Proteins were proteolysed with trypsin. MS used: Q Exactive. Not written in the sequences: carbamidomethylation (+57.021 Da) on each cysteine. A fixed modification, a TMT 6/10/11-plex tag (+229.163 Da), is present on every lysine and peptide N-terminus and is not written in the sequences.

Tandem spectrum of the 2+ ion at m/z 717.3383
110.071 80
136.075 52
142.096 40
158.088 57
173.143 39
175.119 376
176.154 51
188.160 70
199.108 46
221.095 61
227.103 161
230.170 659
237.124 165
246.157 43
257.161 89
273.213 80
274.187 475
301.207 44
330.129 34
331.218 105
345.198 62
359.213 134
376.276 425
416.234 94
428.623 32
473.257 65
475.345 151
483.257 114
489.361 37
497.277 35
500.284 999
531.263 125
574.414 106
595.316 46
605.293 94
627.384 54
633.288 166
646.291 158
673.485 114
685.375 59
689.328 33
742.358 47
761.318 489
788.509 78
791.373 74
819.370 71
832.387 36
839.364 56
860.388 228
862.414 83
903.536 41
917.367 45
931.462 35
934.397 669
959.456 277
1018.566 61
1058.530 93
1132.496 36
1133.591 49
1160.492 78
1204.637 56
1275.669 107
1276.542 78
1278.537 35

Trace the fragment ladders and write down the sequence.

With a charge of 2+, the precursor at m/z 717.3383 amounts to 1432.662 Da as a neutral molecule.

y series, read from the C-terminus, starting from water plus a proton (19.018):
y1 175.119: +156.101 = R
y2 274.187: +99.068 = V
y4 500.284: +226.097 = a mass that would fit E + P
MH+ exceeds the last y ion by 933.39, corresponding to an unresolved gap

b series, reading in from the N-terminus, initial value a proton (1.007):
b1 359.213: +358.206 = E with the terminal +229.16
b2 473.257: +114.044 = N
b3 633.288: +160.031 = C(+57.02)
b4 819.370: +186.082 = W
b5 934.397: +115.027 = D
b7 1160.492: +226.095 = a mass that would fit E + P
Step from the last b ion to MH+ less water: 255.17 = a mass that would fit R + V

What the steps support is ENCWD<226.095>VR; they leave the rest open.

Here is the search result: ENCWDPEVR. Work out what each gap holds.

PE accounts for the 226.095 gap (calc. 226.095).
Peptide mass: 1432.661 Da (calculated).

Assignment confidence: 0.99
Labelled peaks: 175.12 [y1] | 199.11 [PE-28 internal] | 227.10 [PE internal] | 230.17 [tag ion] | 257.16 [y2-17] | 274.19 [y2] | 331.22 [a1] | 359.21 [b1] | 473.26 [b2] | 483.26 [y4-17] | 500.28 [y4] | 605.29 [a3] | 633.29 [b3] | 791.37 [a4] | 819.37 [b4] | 917.37 [b5-17] | 934.40 [b5] | 1132.50 [a7] | 1160.49 [b7]